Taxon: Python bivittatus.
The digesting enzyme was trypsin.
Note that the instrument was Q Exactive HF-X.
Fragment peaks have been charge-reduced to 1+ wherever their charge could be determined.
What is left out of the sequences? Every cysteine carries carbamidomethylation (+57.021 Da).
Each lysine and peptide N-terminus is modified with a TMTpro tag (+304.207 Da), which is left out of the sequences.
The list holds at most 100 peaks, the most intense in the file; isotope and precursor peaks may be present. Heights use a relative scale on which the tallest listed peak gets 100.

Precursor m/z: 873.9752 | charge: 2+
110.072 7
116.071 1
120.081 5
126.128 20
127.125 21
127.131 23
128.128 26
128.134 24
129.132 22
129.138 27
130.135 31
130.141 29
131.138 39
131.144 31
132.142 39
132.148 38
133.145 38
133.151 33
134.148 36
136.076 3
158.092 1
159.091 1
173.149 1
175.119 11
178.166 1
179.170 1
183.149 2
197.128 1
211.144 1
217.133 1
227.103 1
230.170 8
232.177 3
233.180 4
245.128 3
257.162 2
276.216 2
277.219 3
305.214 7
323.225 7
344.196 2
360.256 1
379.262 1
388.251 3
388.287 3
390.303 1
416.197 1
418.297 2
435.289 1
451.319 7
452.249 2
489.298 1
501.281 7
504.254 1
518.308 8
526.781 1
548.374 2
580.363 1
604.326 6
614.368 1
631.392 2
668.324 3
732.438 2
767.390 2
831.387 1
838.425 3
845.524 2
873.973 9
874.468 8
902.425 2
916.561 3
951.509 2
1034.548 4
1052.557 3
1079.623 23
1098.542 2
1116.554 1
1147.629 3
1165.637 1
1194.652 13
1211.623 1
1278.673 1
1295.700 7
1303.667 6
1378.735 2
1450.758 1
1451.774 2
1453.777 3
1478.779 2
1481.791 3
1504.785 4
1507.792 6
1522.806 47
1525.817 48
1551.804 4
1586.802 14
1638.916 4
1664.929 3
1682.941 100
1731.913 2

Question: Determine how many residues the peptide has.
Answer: Peptide length = 12 residues.

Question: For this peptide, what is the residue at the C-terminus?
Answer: R, that is, arginine.

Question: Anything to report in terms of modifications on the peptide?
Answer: Yes, specifically oxidation on M1.

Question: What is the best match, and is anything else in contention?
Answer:
- M(ox)TDYALTIPFVR (firm)

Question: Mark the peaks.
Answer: imm F (120.081), reporter ion (126.128), reporter ion (127.125), reporter ion (127.131), reporter ion (128.128), reporter ion (128.134), reporter ion (129.132), reporter ion (129.138), reporter ion (130.135), reporter ion (130.141), reporter ion (131.138), reporter ion (131.144), reporter ion (132.142), reporter ion (132.148), reporter ion (133.145), reporter ion (133.151), reporter ion (134.148), imm Y (136.076), y1-NH3 (158.092), y1 (175.119), y2-NH3 (257.162), tag ion (305.214), internal-PFV (344.196), b1 (452.249), b2-CH4SO (489.298), y4-NH3 (501.281), y4 (518.308), b3-CH4SO (604.326), y5-NH3 (614.368), y5 (631.392), b3 (668.324), y6 (732.438), b4-CH4SO (767.390), b4 (831.387), b5-CH4SO (838.425), y7 (845.524), precursor++ (873.973), precursor++ isotope (874.468), b5 (902.425), y8 (916.561), b6-CH4SO (951.509), b7-CH4SO (1052.557), y9 (1079.623), b7-H2O (1098.542), b7 (1116.554), b8-CH4SO (1165.637), y10 (1194.652), b8-H2O (1211.623), y11-NH3 (1278.673), y11 (1295.700)

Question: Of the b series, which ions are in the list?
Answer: b1, b3, b4, b5 and b7.

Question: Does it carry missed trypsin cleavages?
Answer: No missed sites.

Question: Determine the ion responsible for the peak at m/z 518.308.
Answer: You are looking at y4 at m/z 518.308, which corresponds to the last 4 residues (PFVR), charge 1+.

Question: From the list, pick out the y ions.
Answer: y1, y4, y5, y6, y7, y8, y9, y10 and y11.